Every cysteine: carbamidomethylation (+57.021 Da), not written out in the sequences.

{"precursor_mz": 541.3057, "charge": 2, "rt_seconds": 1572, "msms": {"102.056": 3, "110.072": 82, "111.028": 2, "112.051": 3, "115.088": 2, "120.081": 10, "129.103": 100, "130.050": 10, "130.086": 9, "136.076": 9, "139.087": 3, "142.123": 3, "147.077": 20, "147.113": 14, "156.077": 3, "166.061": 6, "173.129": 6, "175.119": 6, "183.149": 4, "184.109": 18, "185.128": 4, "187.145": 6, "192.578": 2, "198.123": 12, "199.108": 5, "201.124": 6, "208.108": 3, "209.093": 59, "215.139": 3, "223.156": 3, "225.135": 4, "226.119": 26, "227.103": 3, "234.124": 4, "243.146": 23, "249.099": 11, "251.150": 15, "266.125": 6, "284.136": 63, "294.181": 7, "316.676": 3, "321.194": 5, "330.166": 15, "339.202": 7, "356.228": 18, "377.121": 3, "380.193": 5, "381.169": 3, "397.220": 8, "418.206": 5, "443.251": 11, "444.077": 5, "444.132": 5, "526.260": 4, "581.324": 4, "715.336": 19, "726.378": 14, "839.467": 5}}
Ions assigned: 102.056 -> E immonium, 110.072 -> H immonium, 130.050 -> y1-NH3, 147.077 -> y1, 173.129 -> internal-TV-CO, 187.145 -> internal-IT-CO, 201.124 -> internal-TV, 215.139 -> internal-IT, 223.156 -> internal-IH-CO, 225.135 -> b2-H2O, 226.119 -> b2-NH3, 243.146 -> b2, 251.150 -> internal-IH, 266.125 -> y2-H2O, 284.136 -> y2, 330.166 -> internal-TVE, 339.202 -> b3-NH3, 356.228 -> b3, 380.193 -> y3-NH3, 397.220 -> y3, 443.251 -> internal-ITVE, 526.260 -> y4, 726.378 -> y6, 839.467 -> y7
First choice: NKITVEIHQ, probability 99%
Chemical formula: C47H80N14O15; Precursor error: +3.8 ppm; Bonds covered: 6 of 8; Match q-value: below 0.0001; Protein match: Lipoprotein (HMPREF9195_01154, A0AA87NLY6); Position in protein: 204-212; Measured neutral mass: 1080.597 Da; Residues the ladder does not order: N1-K2, T4-V5

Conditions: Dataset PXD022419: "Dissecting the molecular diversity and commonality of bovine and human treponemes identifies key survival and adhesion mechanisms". Cell pellets lysed in SDS/DTT with heating and sonication, FASP digestion with trypsin, desalted; nanoLC on a 50 cm C18 column with a 90 min gradient; Q Exactive data-dependent top-10 HCD. The sample: material: cell pellet. The proteins underwent trypsin digestion. Measurements were performed with Q Exactive as the instrument.